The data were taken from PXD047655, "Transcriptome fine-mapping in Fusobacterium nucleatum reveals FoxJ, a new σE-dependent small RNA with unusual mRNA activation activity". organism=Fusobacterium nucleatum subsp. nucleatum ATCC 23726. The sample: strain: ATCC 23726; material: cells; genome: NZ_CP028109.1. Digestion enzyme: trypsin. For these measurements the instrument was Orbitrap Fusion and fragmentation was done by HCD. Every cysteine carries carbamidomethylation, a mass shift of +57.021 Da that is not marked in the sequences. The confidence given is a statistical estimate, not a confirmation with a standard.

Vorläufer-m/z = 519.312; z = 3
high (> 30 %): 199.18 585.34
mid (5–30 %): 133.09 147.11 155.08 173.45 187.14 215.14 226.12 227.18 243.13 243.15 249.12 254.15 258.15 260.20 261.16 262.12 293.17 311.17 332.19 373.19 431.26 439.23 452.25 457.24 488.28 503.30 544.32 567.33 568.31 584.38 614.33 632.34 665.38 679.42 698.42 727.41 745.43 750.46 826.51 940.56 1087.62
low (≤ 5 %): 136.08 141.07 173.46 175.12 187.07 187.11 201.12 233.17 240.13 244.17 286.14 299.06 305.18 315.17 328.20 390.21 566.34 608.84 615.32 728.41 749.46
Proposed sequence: LILEFNKLPGVGQK (very high)
Formula: C73H122N18O19
Monoisotopic mass: 1554.9134 Da
Intensity explained: 67%
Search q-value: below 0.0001
Precursor neutral mass: 1554.914 Da
Fragment ions: y1 147.11, y3 332.19, y4 431.26, y5 488.28, y6 585.34, y6^2 293.17, y7 698.42, y8 826.51, y9 940.56, y10 1087.62, y10^2 544.32, y11^2 608.84, y12^2 665.38, b2 227.18, y2-NH3 258.15, y3-NH3 315.17, y6-NH3 568.31, a2 199.18, internal-PG 155.08, internal-LE-CO 215.14, internal-LE 243.13, internal-NK 243.15, internal-PGV 254.15, internal-FN 262.12, internal-PGVG 311.17, internal-FNK 390.21, internal-PGVGQ 439.23, internal-FNKL 503.30